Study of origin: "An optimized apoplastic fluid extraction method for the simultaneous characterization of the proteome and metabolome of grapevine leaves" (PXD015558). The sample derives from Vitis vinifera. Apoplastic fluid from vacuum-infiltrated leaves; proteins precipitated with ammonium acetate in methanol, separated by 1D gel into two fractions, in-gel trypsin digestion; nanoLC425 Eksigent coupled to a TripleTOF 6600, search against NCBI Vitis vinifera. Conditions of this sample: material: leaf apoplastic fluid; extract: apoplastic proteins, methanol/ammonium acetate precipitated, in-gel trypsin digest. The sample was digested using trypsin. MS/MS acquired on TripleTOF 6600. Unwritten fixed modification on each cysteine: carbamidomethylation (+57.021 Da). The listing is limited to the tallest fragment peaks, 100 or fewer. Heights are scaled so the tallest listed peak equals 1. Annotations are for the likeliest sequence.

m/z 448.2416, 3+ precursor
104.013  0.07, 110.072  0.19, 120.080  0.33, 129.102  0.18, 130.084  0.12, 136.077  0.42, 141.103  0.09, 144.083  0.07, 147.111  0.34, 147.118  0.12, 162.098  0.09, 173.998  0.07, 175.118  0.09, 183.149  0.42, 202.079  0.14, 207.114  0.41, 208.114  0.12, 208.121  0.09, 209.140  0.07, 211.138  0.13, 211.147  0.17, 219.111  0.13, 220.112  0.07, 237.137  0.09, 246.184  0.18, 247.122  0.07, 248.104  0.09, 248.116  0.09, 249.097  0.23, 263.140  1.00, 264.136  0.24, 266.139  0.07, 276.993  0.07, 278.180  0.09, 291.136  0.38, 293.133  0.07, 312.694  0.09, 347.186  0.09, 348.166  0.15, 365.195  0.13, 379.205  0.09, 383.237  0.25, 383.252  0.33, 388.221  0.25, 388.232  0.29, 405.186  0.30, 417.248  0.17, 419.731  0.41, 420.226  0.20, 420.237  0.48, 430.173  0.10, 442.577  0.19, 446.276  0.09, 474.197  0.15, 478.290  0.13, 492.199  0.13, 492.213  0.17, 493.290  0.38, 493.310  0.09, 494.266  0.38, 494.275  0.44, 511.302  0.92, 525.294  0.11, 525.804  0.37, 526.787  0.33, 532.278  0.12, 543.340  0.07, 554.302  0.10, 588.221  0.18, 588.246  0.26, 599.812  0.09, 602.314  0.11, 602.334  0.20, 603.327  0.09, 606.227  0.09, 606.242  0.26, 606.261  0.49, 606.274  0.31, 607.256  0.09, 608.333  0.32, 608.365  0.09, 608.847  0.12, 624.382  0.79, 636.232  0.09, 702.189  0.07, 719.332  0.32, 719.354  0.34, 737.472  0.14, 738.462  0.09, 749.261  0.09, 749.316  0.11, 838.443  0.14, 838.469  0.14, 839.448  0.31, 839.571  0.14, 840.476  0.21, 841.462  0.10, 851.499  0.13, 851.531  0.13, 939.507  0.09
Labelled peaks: 147.11 -> y1 +K | 246.18 -> y2 +V | 383.24 -> y3 +H | 511.30 -> y4 +Q | 624.38 -> y5 +I | 312.69 -> y5 2+ | 737.47 -> y6 +L | 851.50 -> y7 +N | 526.79 -> y9 2+ +NS | 608.33 -> y10 2+ +Y | 291.14 -> b2 +[Delta:H(2)C(2)]-TY | 405.19 -> b3 +N | 492.21 -> b4 +S | 606.26 -> b5 +N | 719.33 -> b6 +L | 129.10 -> y1-H2O | 130.08 -> y1-NH3 | 493.29 -> y4-H2O | 494.28 -> y4-NH3 | 599.81 -> y10-NH3 2+ | 474.20 -> b4-H2O | 588.25 -> b5-H2O | 263.14 -> a2 | 442.58 -> precursor-NH3 3+ | 365.20 -> int. QHV | 379.21 -> int. IQH | 110.07 -> immonium H | 136.08 -> immonium Y | 607.26 -> b5 iso1
Peptide: [Delta:H(2)C(2)]-TYNSNLIQHVK (0.85)
Modifications: an acetaldehyde adduct on the N-terminus | Share of listed intensity explained: 44% | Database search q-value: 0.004 | Neutral mass: 1341.703 Da | Stretches of unproven order: none